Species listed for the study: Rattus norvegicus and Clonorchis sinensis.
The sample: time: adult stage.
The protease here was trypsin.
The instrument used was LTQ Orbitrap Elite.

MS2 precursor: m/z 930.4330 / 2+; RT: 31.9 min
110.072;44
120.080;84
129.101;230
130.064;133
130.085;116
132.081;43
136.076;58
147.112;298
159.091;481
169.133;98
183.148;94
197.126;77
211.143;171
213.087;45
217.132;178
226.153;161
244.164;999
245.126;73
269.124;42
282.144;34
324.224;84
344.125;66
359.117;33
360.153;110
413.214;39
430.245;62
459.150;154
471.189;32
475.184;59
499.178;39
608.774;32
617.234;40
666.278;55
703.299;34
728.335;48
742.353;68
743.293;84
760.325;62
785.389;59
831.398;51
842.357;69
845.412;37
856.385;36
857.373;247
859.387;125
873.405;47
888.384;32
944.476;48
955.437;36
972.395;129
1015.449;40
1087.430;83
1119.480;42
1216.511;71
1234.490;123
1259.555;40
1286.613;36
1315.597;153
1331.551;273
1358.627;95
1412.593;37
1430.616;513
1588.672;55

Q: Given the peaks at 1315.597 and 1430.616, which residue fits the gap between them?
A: The residue matching the gap of 115.019 is aspartate (D), residue mass 115.027.

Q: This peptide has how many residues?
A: It has 15 residues.

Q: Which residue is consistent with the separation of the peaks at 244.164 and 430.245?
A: The interval measures 186.081 and matches tryptophan (W), residue mass 186.079.

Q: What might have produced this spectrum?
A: VPFDDERIPMDDWPK
Probability correct: 99%

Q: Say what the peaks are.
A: [(244.164, "y2"), (1430.616, "b12"), (159.091, "imm W"), (147.112, "y1"), (857.373, "b14²⁺"), (129.101, "y1-H2O"), (217.132, "int(PF-CO)"), (211.143, "int(IP)"), (226.153, "y2-H2O"), (459.150, "int(PMDD)"), (1315.597, "b11"), (859.387, "b7"), (130.085, "y1-NH3"), (360.153, "int(PFD)"), (169.133, "a2"), (183.148, "int(IP-CO)"), (120.080, "imm F"), (197.126, "b2"), (245.126, "int(PF)"), (842.357, "b7-NH3"), (344.125, "int(PMD)"), (760.325, "int(PFDDER)"), (430.245, "y3"), (831.398, "a7"), (413.214, "y3-NH3"), (1412.593, "b12-H2O"), (955.437, "b8-NH3"), (1286.613, "y10"), (703.299, "b6"), (888.384, "y7")]

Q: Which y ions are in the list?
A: y1, y2, y3, y7 and y10.

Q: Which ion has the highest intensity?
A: The signal at m/z 244.164 corresponds to y2, namely the last 2 residues (PK), charge 1+.